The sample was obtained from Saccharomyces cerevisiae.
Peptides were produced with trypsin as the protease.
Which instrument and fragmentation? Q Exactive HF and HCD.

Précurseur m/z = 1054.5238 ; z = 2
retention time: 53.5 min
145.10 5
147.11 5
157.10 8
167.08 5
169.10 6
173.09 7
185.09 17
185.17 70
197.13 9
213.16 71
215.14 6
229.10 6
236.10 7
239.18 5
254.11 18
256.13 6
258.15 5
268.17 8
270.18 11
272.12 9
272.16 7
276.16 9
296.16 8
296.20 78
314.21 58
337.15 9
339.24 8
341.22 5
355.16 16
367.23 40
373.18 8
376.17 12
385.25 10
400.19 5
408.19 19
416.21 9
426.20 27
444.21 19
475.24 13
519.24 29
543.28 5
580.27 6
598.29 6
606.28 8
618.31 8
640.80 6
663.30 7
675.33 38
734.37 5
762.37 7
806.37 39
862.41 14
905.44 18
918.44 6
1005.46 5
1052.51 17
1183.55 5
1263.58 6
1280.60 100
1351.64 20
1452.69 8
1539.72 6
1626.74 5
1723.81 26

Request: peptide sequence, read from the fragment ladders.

For the precursor at m/z 1054.5238 in charge state 2+, the neutral mass is 2107.033 Da.

y series (read from the C-terminus; start 19.018, water plus a proton):
y1 147.11: +128.09 = K
y2 276.16: +129.05 = E
y4 519.24: +243.08 = tentatively D + Q, or E + N, order unknown
y5 618.31: +99.07 = V
y6 675.33: +57.02 = G
y7 806.37: +131.04 = M
y8 905.44: +99.07 = V
y9 1052.51: +147.07 = F
y10 1183.55: +131.04 = M
y11 1280.60: +97.05 = P
y12 1351.64: +71.04 = A
y13 1452.69: +101.05 = T
y14 1539.72: +87.03 = S
y15 1626.74: +87.02 = S
y16 1723.81: +97.07 = P
From the final y ion to the full peptide (MH+): 384.23 = residues left unassigned

With a proton (1.007) as the starting point, the b ladder from the N-terminus reads:
b2 213.16: +212.15 = tentatively L/I + V, order unknown
b3 314.21: +101.05 = T
b4 385.25: +71.04 = A

Sequence with mass gaps: <212.15>TAPSSTAPMFVMGV<243.08>EK.

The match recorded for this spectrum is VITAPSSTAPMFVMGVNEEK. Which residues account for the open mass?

VI weighs 212.152, for the gap of 212.15.
NE weighs 243.086, for the gap of 243.08.
The peptide's calculated mass is 2107.033 Da.

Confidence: 0.99
Marked peaks: 147.11 [y1] | 276.16 [y2] | 519.24 [y4] | 618.31 [y5] | 675.33 [y6] | 806.37 [y7] | 905.44 [y8] | 1052.51 [y9] | 1183.55 [y10] | 1280.60 [y11] | 640.80 [y11²⁺] | 1351.64 [y12] | 1452.69 [y13] | 1539.72 [y14] | 1626.74 [y15] | 1723.81 [y16] | 862.41 [y16²⁺] | 213.16 [b2] | 314.21 [b3] | 385.25 [b4] | 258.15 [y2-H2O] | 1263.58 [y11-NH3] | 296.20 [b3-H2O] | 367.23 [b4-H2O] | 185.17 [a2] | 145.10 [internal TA-CO] | 157.10 [internal GV] | 167.08 [internal PS-H2O] | 169.10 [internal AP] | 173.09 [internal TA] | 185.09 [internal PS] | 197.13 [internal IT-H2O] | 215.14 [internal IT] | 229.10 [internal PM] | 254.11 [internal PSS-H2O] | 256.13 [internal APS] | 272.12 [internal PSS] | 376.17 [internal PMF] | 400.19 [internal GVNE] | 444.21 [internal PSSTA] | 475.24 [internal PMFV] | 606.28 [internal PMFVM] | 663.30 [internal PMFVMG]